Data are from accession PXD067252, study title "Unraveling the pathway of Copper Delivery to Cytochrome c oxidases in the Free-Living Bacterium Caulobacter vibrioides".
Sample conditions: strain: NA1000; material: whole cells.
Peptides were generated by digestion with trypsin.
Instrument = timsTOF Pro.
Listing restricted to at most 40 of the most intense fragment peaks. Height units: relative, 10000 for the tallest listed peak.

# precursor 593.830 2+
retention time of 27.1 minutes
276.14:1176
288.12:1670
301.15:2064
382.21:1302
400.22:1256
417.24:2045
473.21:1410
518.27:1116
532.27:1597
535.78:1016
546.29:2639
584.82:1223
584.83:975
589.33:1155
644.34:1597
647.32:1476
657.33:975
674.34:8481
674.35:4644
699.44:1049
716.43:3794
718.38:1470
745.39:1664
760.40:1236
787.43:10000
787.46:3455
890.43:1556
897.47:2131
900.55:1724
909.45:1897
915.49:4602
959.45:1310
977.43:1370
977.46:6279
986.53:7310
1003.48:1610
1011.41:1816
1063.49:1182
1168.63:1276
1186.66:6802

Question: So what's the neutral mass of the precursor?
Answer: Taking the proton mass 1.00728 off the m/z and then multiplying by 2 gives 1185.645 Da.

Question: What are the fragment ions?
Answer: y6+ (787.43) | y5+ (674.34) | y8+ (986.53) | y7+ (915.49) | y4+ (546.29) | y7-H2O+ (897.47) | internal TAQ (301.15) | y3+ (417.24) | b4-H2O+ (382.21) | b4+ (400.22) | p-H2O++ (584.82) | y9-NH3++ (535.78)

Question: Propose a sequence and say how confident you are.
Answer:
- VTAQIQEELR: high
Likely co-fragmented peptide: SAEIAGQTVLAK, charge 2, m/z 594.34; its peaks: b3+ (288.12) | y7+ (716.43) | y8+ (787.46) | y9+ (900.55)